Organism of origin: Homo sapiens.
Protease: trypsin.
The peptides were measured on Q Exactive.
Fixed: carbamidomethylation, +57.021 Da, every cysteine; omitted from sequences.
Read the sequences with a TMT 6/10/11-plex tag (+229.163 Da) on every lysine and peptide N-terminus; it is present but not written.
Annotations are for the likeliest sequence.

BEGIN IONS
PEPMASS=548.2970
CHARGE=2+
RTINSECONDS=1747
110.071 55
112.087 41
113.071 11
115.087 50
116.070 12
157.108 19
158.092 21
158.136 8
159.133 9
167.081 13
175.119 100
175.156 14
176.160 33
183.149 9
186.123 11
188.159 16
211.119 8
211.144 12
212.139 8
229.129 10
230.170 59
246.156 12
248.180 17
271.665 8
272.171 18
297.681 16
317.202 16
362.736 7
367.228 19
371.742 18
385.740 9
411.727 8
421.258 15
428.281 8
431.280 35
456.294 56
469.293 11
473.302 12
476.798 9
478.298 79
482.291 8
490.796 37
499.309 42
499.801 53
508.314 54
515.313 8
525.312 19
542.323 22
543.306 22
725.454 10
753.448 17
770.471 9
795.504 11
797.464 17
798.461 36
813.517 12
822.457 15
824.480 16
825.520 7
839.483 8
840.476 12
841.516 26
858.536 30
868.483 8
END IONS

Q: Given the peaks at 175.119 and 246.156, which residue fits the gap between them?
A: The gap amounts to 71.037; the matching residue is alanine (A) at residue mass 71.037.

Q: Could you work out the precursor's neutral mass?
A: It comes to 1094.579 Da, via (m/z − 1.00728) × 2.

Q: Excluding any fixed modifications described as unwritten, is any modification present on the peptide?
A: Yes, the peptide carries phosphorylation on S3.

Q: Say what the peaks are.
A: y1 +R = 175.12 | y2 +A = 246.16 | y4 +PL = 456.29 | b1 +S = 317.20 | b2 +R = 473.30 | y1-H2O = 157.11 | y1-NH3 = 158.09 | y2-NH3 = 229.13 | y5-H3PO4 = 525.31 | b3-H3PO4 = 542.32 | prec-H3PO4++ = 499.31 | Imm-R-NH3 = 112.09 | whole tag = 230.17

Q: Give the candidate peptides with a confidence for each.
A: SRS[+79.9663]PLAR
Certainty: high, 98%

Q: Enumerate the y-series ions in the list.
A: y1, y2 and y4.